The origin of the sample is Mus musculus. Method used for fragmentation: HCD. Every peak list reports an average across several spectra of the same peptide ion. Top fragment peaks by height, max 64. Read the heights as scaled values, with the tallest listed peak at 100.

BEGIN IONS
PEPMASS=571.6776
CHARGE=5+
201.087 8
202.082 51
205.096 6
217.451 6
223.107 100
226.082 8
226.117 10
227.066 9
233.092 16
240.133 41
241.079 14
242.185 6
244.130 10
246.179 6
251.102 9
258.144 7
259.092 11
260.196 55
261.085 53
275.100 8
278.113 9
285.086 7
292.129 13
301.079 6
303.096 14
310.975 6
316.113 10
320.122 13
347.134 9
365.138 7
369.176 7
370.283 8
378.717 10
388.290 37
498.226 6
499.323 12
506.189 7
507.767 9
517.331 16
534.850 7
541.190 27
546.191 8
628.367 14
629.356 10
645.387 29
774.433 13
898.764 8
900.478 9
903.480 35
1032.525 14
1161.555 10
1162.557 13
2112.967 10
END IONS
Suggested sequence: NSYQDAEDKKKEEKEEEEQEKLK
Estimated probability: 90%
Mods: none
Molecular formula: C119H192N32O49
Calculated mass: 2853.3516 Da
Residues whose order the peaks leave open: N1-S2, Q4-K14, L22-K23
Peaks accounted for:
  202.082 b2+
  242.185 y2-H2O+
  260.196 y2+
  316.113 int. DAE
  347.134 b3-H2O+
  365.138 b3+
  370.283 y3-H2O+
  378.717 y6-H2O++
  388.290 y3+
  499.323 y4-H2O+
  517.331 y4+
  628.367 y5-NH3+
  645.387 y5+
  774.433 y6+
  903.480 y7+
  1032.525 y8+
  1161.555 y9+
  1162.557 y9+ M+1